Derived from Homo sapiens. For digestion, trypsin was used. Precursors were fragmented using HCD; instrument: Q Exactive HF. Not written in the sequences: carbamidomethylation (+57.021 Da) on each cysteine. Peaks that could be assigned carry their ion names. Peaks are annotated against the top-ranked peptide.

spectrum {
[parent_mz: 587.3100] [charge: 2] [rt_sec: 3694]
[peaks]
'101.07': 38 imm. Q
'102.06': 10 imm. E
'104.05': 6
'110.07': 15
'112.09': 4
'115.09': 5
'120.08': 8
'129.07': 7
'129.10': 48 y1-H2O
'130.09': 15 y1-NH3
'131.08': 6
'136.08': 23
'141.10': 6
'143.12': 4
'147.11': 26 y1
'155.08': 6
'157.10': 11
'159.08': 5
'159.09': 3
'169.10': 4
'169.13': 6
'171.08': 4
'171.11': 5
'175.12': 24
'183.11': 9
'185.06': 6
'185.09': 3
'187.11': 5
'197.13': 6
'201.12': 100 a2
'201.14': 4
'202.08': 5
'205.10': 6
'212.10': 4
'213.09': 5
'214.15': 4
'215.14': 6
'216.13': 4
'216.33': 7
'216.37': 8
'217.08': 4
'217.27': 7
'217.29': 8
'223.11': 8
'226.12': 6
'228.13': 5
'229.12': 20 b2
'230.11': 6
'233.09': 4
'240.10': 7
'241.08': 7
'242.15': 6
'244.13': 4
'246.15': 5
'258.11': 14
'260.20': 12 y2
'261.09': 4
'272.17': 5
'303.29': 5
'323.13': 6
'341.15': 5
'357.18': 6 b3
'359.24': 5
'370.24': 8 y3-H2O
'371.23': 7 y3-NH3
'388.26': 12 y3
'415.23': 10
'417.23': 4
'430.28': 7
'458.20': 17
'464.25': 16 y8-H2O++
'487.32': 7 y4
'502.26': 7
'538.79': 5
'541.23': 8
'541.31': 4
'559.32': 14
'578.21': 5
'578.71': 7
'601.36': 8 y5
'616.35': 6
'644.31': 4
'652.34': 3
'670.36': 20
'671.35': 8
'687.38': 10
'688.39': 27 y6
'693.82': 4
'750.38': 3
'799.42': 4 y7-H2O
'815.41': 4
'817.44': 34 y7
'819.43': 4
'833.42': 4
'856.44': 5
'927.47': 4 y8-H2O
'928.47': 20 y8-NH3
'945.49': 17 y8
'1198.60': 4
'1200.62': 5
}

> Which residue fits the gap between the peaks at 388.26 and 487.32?
Subtraction gives 99.06, which matches the residue mass of valine (V) (99.07).

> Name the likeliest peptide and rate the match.
DLQESNVQLK [confident]

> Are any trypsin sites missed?
Missed cleavages: none.